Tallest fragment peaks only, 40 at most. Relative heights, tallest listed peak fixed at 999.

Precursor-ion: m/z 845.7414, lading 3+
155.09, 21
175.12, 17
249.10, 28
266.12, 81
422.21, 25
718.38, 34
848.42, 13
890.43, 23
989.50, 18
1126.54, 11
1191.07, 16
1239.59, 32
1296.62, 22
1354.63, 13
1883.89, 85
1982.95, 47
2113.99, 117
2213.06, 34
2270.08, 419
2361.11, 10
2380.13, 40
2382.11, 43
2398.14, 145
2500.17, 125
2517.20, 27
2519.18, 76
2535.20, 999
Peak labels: {"p": 2535.20, "y21": 2270.08, "y22": 2398.14, "y19": 2113.99, "y17": 1883.89, "b2": 266.12, "y18": 1982.95, "y22-H2O": 2380.13, "y20": 2213.06, "y6": 718.38, "y11": 1239.59, "b2-NH3": 249.10, "b4": 422.21, "y8": 890.43, "b12": 1296.62, "y9": 989.50, "y1": 175.12, "y22-NH3²⁺": 1191.07, "y15²⁺": 848.42, "y12": 1354.63, "y21-H2O²⁺": 1126.54, "b22": 2361.11}
Shortlist:
1. HQGVMVGMGQK(+28.03)DSYVGDEAQSKR, highly likely, 85%
Modifications: dimethylation on K11 | Formula: C105H171N33O36S2 | Calculated monoisotopic mass: 2534.2006 Da | Mass error: +0.7 ppm | Intensity explained: 88% | Cleavages seen: 13 of 22 | Observed mass: 2534.202 Da

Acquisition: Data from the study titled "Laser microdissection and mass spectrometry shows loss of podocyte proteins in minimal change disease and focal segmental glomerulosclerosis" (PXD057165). Sample origin: Homo sapiens. Experimental condition: material: kidney glomeruli (laser-microdissected, FFPE biopsy); clinical group: primary focal segmental glomerulosclerosis. Proteins were digested with trypsin. The peptides were measured on Q Exactive.